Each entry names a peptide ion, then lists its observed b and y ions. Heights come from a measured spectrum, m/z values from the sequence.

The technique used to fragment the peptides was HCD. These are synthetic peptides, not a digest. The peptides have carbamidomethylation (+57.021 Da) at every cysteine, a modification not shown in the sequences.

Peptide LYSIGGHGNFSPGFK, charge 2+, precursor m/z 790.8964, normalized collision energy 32
147.113	21	y1
277.155	46	b2
294.181	18	y2
351.203	13	y3
364.187	51	b3
448.255	100	y4
450.222	1	b9(2+)
477.271	1	b4
495.743	21	y9(2+)
524.254	10	y10(2+)
534.292	1	b5
535.287	24	y5
552.765	45	y11(2+)
567.272	1	b11(2+)
591.314	1	b6
609.307	38	y12(2+)
615.799	1	b12(2+)
644.309	9	b13(2+)
652.823	81	y13(2+)
682.356	10	y6
728.373	12	b7
734.354	36	y14(2+)
785.394	4	b8
796.399	10	y7
853.420	48	y8
899.437	8	b9
990.479	22	y9
1046.505	9	b10
1047.501	25	y10
1104.522	77	y11
1133.537	19	b11
1217.606	12	y12
1287.612	11	b13
1304.638	32	y13
1434.680	5	b14
1467.702	2	y14

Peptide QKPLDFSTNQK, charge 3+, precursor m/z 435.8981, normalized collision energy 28
147.113	9	y1
195.111	1	y3(2+)
245.635	3	y4(2+)
257.161	6	b2
275.171	8	y2
289.151	5	y5(2+)
291.666	4	b5(2+)
362.685	11	y6(2+)
365.200	1	b6(2+)
389.214	21	y3
467.298	1	b4
490.262	60	y4
516.261	5	b9(2+)
525.267	15	y9(2+)
577.294	100	y5
582.325	11	b5
589.314	6	y10(2+)
724.362	30	y6
839.389	14	y7
952.473	2	y8
1049.526	8	y9

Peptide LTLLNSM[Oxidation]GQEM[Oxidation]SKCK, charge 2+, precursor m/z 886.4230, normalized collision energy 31
147.113	30	y1
215.139	96	b2
307.143	100	y2
328.223	83	b3
435.238	21	y3
441.307	29	b4
522.270	56	y4
555.350	27	b5
666.273	39	y11(2+)
669.306	33	y5
722.815	39	y12(2+)
798.348	52	y6
983.428	67	y8
1130.464	26	y9
1217.496	60	y10
1331.539	88	y11
1444.623	24	y12

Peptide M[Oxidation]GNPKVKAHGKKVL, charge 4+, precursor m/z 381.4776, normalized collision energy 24
132.102	20	y1
205.064	4	b2
231.170	4	y2
272.694	11	y5(2+)
327.219	10	y9(3+)
341.224	4	y6(2+)
359.265	2	y3
376.742	7	y7(2+)
402.268	49	y11(3+)
421.731	2	b8(2+)
431.580	3	b12(3+)
440.282	11	y12(3+)
440.790	16	y8(2+)
459.289	100	y13(3+)
464.603	9	b13(3+)
490.324	33	y9(2+)
544.382	8	y5
554.372	3	y10(2+)
602.898	10	y11(2+)
646.866	2	b12(2+)
752.478	2	y7

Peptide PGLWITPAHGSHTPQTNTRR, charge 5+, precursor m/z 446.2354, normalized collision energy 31
155.081	26	b2
175.119	19	y1
268.166	39	b3
291.495	11	y7(3+)
324.183	2	y5(2+)
325.177	6	y8(3+)
388.212	7	y6(2+)
418.881	10	y11(3+)
418.884	10	b12(3+)
436.738	83	y7(2+)
452.567	3	b13(3+)
454.245	52	b4
464.568	100	y12(3+)
487.262	15	y8(2+)
487.266	15	b9(2+)
488.247	34	y13(3+)
520.598	82	y14(3+)
546.311	3	y4
554.280	25	y15(3+)
555.792	9	y9(2+)
567.329	30	b5
599.301	16	b17(3+)
599.308	16	y10(2+)
627.819	73	y11(2+)
627.823	73	b12(2+)
668.377	5	b6
696.348	22	y12(2+)
731.867	16	y13(2+)
780.393	12	y14(2+)
872.470	3	y7

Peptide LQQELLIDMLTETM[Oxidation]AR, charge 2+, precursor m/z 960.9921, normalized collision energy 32
175.119	18	y1
242.150	74	b2
370.208	27	b3
393.191	5	y3
494.239	22	y4
499.251	49	b4
612.335	33	b5
623.282	17	y5
724.329	41	y6
725.419	19	b6
837.413	24	y7
904.450	45	y15(2+)
968.454	35	y8
1083.481	100	y9
1196.565	98	y10
1309.649	56	y11
1422.733	22	y12

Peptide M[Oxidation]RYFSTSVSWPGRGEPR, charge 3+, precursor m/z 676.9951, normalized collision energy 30
175.119	9	y1
272.172	100	y2
304.144	1	b2
384.709	3	y7(2+)
445.197	1	b7(2+)
458.236	2	y4
477.749	2	y8(2+)
521.265	1	y9(2+)
538.247	1	b9(2+)
570.799	1	y10(2+)
614.315	1	y11(2+)
664.839	2	y12(2+)
701.308	1	b5
708.355	6	y13(2+)
768.411	2	y7
781.889	5	y14(2+)
786.375	1	b13(2+)
802.355	1	b6
814.886	1	b14(2+)
863.421	8	y15(2+)
879.407	36	b15(2+)
889.387	2	b7
988.456	1	b8
1075.488	2	b9
1261.567	1	b10

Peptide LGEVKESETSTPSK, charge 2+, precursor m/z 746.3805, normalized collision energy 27
147.113	9	y1
171.113	13	b2
234.145	6	y2
300.155	56	b3
331.198	100	y3
399.224	30	b4
432.245	12	y4
519.277	9	y5
527.319	7	b5
547.272	24	y10(2+)
596.806	59	y11(2+)
620.325	20	y6
656.361	22	b6
661.328	19	y12(2+)
689.838	49	y13(2+)
743.393	7	b7
749.368	10	y7
836.400	39	y8
872.436	12	b8
965.442	79	y9
973.484	9	b9
1060.516	7	b10
1093.537	62	y10
1161.563	37	b11
1192.606	13	y11
1321.648	2	y12
1345.648	6	b13
1378.670	2	y13

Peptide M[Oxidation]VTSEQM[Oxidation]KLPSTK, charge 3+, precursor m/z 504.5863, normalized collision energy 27
147.113	4	y1
216.626	1	y4(2+)
247.111	13	b2
248.160	3	y2
335.193	2	y3
348.159	3	b3
410.733	2	y7(2+)
432.245	26	y4
474.763	3	y8(2+)
484.215	1	b8(2+)
539.284	5	y9(2+)
545.329	6	y5
582.800	23	y10(2+)
633.324	100	y11(2+)
673.424	4	y6
682.858	15	y12(2+)
820.460	2	y7
948.518	1	y8

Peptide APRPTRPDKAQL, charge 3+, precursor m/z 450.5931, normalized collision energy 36
132.102	10	y1
169.097	1	b2
260.160	1	y2
325.198	4	b3
331.198	1	y3
340.204	6	b6(2+)
388.730	1	b7(2+)
446.243	100	b8(2+)
510.291	28	b9(2+)
513.291	1	y9(2+)
523.299	3	b5
545.809	12	b10(2+)
574.320	2	y5
591.341	1	y10(2+)
609.839	11	b11(2+)
671.372	1	y6
679.400	1	b6
891.480	1	b8

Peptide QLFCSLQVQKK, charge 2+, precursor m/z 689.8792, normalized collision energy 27
147.113	25	y1
242.150	52	b2
275.208	31	y2
389.218	34	b3
403.266	24	y3
495.774	26	y8(2+)
502.335	28	y4
549.249	4	b4
569.308	61	y9(2+)
616.826	4	b10(2+)
625.850	25	y10(2+)
630.393	24	y5
636.281	5	b5
743.477	21	y6
749.365	4	b6
830.509	52	y7
877.424	6	b7
976.492	4	b8
990.540	67	y8
1104.551	4	b9
1137.609	100	y9
1250.693	7	y10